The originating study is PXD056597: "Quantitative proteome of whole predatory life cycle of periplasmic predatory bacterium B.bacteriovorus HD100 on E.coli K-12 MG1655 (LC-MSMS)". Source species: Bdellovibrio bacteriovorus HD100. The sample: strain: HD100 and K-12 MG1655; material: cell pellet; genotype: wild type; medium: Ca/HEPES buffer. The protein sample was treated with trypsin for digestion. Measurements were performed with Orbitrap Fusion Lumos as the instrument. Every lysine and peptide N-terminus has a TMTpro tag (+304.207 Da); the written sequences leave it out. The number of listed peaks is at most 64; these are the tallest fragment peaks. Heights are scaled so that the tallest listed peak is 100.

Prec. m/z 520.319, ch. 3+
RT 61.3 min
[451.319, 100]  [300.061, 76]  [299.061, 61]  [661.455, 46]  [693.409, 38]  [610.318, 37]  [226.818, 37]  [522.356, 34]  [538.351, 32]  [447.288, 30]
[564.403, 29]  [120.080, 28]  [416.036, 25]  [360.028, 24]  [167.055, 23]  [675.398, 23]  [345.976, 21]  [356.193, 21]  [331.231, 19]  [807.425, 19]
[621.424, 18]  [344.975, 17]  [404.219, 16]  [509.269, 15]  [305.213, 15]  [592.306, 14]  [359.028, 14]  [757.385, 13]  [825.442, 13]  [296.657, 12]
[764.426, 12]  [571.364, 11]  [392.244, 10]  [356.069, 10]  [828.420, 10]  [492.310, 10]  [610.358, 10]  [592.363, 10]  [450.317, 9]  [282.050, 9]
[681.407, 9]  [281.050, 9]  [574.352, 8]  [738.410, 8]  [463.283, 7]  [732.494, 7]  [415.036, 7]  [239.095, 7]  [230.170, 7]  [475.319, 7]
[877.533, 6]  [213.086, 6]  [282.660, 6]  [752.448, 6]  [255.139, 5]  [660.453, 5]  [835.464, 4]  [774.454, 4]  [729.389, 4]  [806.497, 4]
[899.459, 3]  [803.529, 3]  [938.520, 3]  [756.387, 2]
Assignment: AAYQSLVAK
Estimated confidence: high, 99%
Molecular formula: C59[13C]14H121N13[15N]4O19 | Monoisotopic mass: 1557.9376 Da | Explained intensity: 22% | Cleavages seen: 6 of 8 | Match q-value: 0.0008 | Taxon: Bdellovibrio bacteriovorus | Order taken from the database: A1-A2, Y3-Q4
Ions assigned: tag ion = 305.21, b2 = 447.29, y1 = 451.32, y2 = 522.36, y3 = 621.42, b4 = 738.41, y5-H2O = 803.53, b5-H2O = 807.43, b5 = 825.44, b6 = 938.52
Apparently also in the isolation window: GM[+15.9949]TFAAPIK/3 at m/z 520.64, with b2 = 509.27, y2 = 564.40, b3 = 610.32, y3 = 661.46, y4 = 732.49, b4 = 757.39, b5 = 828.42, b6 = 899.46